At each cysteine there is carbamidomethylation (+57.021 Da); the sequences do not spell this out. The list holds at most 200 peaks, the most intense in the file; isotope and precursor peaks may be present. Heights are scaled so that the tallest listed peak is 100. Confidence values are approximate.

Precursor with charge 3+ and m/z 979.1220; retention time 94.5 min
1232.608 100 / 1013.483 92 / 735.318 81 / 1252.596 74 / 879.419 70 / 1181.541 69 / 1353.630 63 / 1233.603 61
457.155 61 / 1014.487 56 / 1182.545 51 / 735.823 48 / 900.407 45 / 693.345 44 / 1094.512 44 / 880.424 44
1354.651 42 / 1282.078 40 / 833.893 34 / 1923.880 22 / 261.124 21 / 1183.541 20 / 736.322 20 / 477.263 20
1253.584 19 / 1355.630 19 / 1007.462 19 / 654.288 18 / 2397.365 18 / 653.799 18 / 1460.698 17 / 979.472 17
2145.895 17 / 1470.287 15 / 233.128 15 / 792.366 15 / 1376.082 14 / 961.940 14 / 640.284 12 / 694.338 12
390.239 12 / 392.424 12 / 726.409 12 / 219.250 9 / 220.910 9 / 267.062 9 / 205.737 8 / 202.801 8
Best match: YPLGMSGGHIPDEDITASSQWSESTAAK (probable, 90%)
PTMs: none | Monoisotopic mass: 2934.3342 Da | Precursor mass error: +3.4 ppm | Share of listed intensity explained: 63% | Cleavages seen: 13 of 27 | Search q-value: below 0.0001 | Taxon: Mus musculus | Observed mass: 2934.344 Da
Annotated peaks:
mz,ion
390.239,y4
477.263,y5
693.345,y7
879.419,y8
1007.462,y9
1094.512,y10
1181.541,y11
1252.596,y12
1353.630,y13
961.940,y18++
261.124,b2
900.407,b9
1013.483,b10
735.318,b14++
233.128,a2
457.155,internal-PDED
735.823,b14++ isotope
736.322,b14++ 2nd isotope
880.424,y8 isotope
1014.487,b10 isotope
1182.545,y11 isotope
1183.541,y11 2nd isotope

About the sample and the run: Species: Mus musculus. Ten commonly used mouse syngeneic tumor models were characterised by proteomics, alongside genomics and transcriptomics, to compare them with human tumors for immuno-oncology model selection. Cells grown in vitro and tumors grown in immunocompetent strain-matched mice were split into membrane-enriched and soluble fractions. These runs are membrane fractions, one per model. Sample conditions: strain: 4T1; tumor type: breast cancer; extract: membrane-enriched fraction. Digested with trypsin. Precursors were fragmented using HCD; instrument: Q Exactive.